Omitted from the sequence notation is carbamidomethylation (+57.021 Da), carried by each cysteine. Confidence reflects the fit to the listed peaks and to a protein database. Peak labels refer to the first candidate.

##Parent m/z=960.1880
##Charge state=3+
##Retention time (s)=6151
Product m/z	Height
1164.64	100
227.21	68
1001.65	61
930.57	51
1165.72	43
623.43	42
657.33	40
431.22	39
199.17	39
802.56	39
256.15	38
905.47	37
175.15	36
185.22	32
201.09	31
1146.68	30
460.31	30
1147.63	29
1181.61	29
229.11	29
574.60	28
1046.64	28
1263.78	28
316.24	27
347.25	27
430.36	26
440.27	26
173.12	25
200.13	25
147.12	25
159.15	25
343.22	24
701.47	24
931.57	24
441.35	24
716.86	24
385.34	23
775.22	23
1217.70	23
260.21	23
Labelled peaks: 147.12 = y1 | 260.21 = y2 | 430.36 = y4 | 905.47 = y8 | 1146.68 = y10 | 1217.70 = y11 | 227.21 = b2 | 623.43 = b5 | 1046.64 = b10 | 574.60 = b11(2+) | 775.22 = b16(2+) | 199.17 = a2 | 1263.78 = a13
Peptide matches:
1. ILMHQPLGGVTGSAADIAIQAEQFAVIK | 0.90
Mods: none
Matched intensity: 31%
Bonds covered: 11 of 27
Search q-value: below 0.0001
Source protein: ATP-dependent Clp protease proteolytic subunit (clpP, A0R198)
Location: 117-144
Taxon: Mycolicibacterium smegmatis
Precursor neutral mass: 2877.542 Da
Order not shown by the fragments: M3-Q5, P6-V10, G12-D16, I19-Q20, A21-F24, A25-V26

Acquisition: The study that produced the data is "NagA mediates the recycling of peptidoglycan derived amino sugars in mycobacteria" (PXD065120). Species sampled: Mycolicibacterium smegmatis. The sample: material: whole cells; medium: Middlebrook 7H9; time: mid-exponential phase (OD600 0.8); genotype: nagA deletion mutant. The protein sample was treated with trypsin for digestion. The data come from Orbitrap Fusion. The fragment scans are low resolution (about ±0.5 m/z).